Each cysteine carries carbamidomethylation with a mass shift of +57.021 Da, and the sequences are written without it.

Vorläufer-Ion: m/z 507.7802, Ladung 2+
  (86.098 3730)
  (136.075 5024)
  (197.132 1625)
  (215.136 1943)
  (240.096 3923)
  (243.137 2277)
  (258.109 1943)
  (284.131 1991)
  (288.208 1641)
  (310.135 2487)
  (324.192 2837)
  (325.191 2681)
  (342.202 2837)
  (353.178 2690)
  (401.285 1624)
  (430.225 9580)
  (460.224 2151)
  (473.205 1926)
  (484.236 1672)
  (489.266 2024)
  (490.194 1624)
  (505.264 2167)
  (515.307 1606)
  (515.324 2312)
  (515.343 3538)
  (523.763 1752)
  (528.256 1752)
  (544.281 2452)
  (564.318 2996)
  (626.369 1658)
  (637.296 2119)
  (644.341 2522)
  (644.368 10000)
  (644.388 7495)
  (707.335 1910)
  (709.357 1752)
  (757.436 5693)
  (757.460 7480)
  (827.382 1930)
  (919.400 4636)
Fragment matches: 288.208 y(2), 401.285 y(3), 515.324 y(4), 644.368 y(5), 757.460 y(6), 258.109 b(2), 626.369 y(5)-H2O, 240.096 b(2)-H2O, 353.178 b(3)-H2O, 709.357 b(6)-H2O, 86.098 L/I immonium
Proposed sequence: EQIENLLR
Certainty: 99%
Elemental formula: C43H75N13O15 | Error: -4.6 ppm | Matched intensity: 31% | Protein: Glucose 1,6-bisphosphate synthase (PGM2L1, Q6PCE3) | Taxon: Homo sapiens | Observed mass: 1013.546 Da

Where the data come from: Sample organism: Homo sapiens. Experimental condition: material: induced pluripotent stem cells; strain: 32R1-P32. Proteins were cut into peptides with trypsin. Instrument used: TripleTOF 5600.